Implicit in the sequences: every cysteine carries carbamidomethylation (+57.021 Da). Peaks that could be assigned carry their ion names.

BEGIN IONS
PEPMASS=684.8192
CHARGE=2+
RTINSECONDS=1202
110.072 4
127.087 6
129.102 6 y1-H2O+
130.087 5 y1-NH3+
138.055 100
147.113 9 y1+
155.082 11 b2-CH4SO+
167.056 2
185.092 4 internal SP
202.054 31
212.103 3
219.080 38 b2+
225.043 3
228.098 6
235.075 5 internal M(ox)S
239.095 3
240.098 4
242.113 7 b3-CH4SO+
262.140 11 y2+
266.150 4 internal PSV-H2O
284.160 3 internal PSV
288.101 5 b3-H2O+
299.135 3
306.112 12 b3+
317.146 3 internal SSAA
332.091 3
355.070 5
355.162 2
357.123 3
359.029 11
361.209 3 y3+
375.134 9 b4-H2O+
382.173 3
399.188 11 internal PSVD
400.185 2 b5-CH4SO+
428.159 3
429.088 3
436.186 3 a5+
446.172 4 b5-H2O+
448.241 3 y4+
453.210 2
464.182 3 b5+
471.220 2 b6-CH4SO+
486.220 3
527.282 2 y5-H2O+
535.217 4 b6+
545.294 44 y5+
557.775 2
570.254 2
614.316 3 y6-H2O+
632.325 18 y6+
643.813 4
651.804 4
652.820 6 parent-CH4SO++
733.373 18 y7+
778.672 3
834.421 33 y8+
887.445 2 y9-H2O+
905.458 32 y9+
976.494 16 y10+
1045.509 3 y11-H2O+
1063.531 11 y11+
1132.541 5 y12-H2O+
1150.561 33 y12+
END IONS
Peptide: AM(ox)SSAATTSPSVDK
Confidence: very strong
Chemical formula: C54H93N15O24S
Calculated mass: 1367.6239 Da
Precursor error: -0.0 ppm
Bonds covered: 12 of 13
Protein match: Serine/threonine protein phosphatase 2A regulatory subunit (PPP2R5E, A0A671WVX3)

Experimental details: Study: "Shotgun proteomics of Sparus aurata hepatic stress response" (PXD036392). Organism(s): Sparus aurata. The sample: material: liver; trial: overcrowding; time: 54 days. Protease used: trypsin. Instrument for these spectra: Q Exactive.